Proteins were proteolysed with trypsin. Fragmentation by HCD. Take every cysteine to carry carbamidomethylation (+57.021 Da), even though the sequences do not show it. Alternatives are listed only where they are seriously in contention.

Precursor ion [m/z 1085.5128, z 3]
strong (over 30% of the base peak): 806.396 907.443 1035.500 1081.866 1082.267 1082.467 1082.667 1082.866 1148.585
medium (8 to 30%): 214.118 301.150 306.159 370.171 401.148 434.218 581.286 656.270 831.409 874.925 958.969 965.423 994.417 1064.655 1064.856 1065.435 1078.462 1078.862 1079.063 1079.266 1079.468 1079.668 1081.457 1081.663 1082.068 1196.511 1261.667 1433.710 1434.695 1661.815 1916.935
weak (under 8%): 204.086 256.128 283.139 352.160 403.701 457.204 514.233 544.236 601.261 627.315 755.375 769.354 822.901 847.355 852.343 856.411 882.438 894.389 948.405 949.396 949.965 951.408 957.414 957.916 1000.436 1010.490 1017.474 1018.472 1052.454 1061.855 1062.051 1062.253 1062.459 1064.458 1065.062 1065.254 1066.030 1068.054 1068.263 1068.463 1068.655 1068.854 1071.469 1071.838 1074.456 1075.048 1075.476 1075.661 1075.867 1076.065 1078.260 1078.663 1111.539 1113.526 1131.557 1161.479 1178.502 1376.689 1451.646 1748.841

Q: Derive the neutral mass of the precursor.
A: A neutral mass of 3253.517 Da follows from (m/z − 1.00728) × 3.

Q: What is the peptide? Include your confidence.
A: (+43.01)-VASSSSGNNFLSGSPASPMGDILQTPQFQMR, probability 99%

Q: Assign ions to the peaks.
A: 306.159 is y2, 434.218 is y3, 581.286 is y4, 806.396 is y6, 403.701 is y6^2, 907.443 is y7, 1035.500 is y8, 1148.585 is y9, 1261.667 is y10, 1376.689 is y11, 1433.710 is y12, 1661.815 is y14, 831.409 is y14^2, 1748.841 is y15, 874.925 is y15^2, 1916.935 is y17, 958.969 is y17^2, 214.118 is b2, 301.150 is b3, 847.355 is b9, 994.417 is b10, 1018.472 is y8-NH3, 1131.557 is y9-NH3, 822.901 is y14-NH3^2, 949.965 is y17-H2O^2, 283.139 is b3-H2O, 370.171 is b4-H2O, 457.204 is b5-H2O, 544.236 is b6-H2O, 601.261 is b7-H2O, 256.128 is int SPA, 401.148 is int PMGD, 514.233 is int PMGDI, 627.315 is int PMGDIL

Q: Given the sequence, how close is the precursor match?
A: The theoretical m/z is 1085.5117, which gives an error of +1.0 ppm.

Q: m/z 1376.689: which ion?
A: What appears at m/z 1376.689 is y11, namely the last 11 residues (DILQTPQFQMR), charge 1+.